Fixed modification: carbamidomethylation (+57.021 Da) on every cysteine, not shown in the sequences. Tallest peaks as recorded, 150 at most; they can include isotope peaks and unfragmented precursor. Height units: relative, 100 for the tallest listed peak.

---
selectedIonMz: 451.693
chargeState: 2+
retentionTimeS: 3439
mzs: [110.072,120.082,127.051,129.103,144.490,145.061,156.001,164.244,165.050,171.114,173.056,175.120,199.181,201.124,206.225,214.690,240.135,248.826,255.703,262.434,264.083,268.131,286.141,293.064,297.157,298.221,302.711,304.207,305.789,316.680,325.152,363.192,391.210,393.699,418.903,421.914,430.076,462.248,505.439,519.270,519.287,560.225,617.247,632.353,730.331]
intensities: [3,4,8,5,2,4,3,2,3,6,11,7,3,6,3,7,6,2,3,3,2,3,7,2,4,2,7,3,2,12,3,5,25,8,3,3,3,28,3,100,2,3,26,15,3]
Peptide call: GDLGAFS(ph)R, confident
Monoisotopic mass: 901.3695 Da | Bonds covered: 4 of 7 | Precursor neutral mass: 901.371 Da
Marked peaks: imm F (120.082) | a2 (145.061) | int(LG) (171.114) | b2 (173.056) | y1 (175.120) | b3-H2O (268.131) | b3 (286.141) | y6-H3PO4 2+ (316.680) | b4-H2O (325.152) | y3-H3PO4 (391.210) | y4-H3PO4 (462.248) | y5-H3PO4 (519.270) | y4 (560.225) | y5 (617.247) | y6-H3PO4 (632.353) | y6 (730.331)

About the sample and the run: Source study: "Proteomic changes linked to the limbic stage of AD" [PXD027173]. Source organism: Homo sapiens. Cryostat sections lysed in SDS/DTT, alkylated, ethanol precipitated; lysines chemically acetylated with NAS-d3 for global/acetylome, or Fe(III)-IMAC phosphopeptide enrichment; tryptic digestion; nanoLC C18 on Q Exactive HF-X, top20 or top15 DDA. Sample conditions: material: brain tissue, perirhinal cortex; clinical group: Alzheimer's disease (Braak stage III-IV); extract: Fe(III)-IMAC phosphopeptide enrichment. Proteins were proteolysed with trypsin. For these spectra the fragmentation method was HCD.